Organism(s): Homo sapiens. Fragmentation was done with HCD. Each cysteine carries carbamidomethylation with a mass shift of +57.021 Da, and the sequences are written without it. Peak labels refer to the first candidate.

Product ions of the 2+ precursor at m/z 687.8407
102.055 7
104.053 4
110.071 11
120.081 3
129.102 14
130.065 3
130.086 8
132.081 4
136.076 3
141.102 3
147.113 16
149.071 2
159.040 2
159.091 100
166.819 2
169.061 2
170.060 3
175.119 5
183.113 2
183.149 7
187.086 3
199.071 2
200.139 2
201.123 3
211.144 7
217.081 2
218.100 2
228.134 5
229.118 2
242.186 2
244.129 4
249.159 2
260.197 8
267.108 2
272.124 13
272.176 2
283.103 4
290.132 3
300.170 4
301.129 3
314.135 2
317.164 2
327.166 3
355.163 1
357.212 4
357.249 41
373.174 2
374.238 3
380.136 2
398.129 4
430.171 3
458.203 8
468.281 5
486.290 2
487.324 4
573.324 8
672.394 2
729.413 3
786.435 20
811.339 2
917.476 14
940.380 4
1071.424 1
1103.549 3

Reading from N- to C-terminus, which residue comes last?
It is lysine (K).

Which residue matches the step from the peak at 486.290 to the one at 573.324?
Between the peaks lies a gap of 87.034, matching serine (S), for which the residue mass is 87.032.

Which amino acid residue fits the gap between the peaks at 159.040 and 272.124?
Observed difference: 113.084. Matching residue: leucine or isoleucine (L/I). Residue mass: 113.084.

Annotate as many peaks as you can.
102.055 (imm E) | 104.053 (imm M) | 129.102 (y1-H2O) | 130.086 (y1-NH3) | 147.113 (y1) | 159.040 (b1) | 159.091 (imm W) | 183.149 (internal PL-CO) | 199.071 (internal SE-H2O) | 211.144 (internal PL) | 217.081 (internal SE) | 242.186 (y2-H2O) | 244.129 (a2) | 260.197 (y2) | 272.124 (b2) | 272.176 (internal IW-CO) | 300.170 (internal IW) | 314.135 (internal SEP) | 357.249 (y3) | 373.174 (internal GVSE) | 458.203 (b3) | 468.281 (y4-H2O) | 486.290 (y4) | 573.324 (y5) | 672.394 (y6) | 729.413 (y7) | 786.435 (y8) | 917.476 (y9) | 1103.549 (y10)

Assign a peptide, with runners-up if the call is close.
#1 [Carbamyl]-DIWMGGVSEPLK (secure, 99%)

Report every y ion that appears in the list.
y1, y2, y3, y4, y5, y6, y7, y8, y9 and y10.

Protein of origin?
Myeloperoxidase (MPO, P05164), residues 641 to 652.

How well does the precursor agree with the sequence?
The computed m/z is 687.8397; the error is therefore +1.4 ppm.

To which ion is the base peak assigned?
mz=159.091; ion=imm W; description=the immonium ion of tryptophan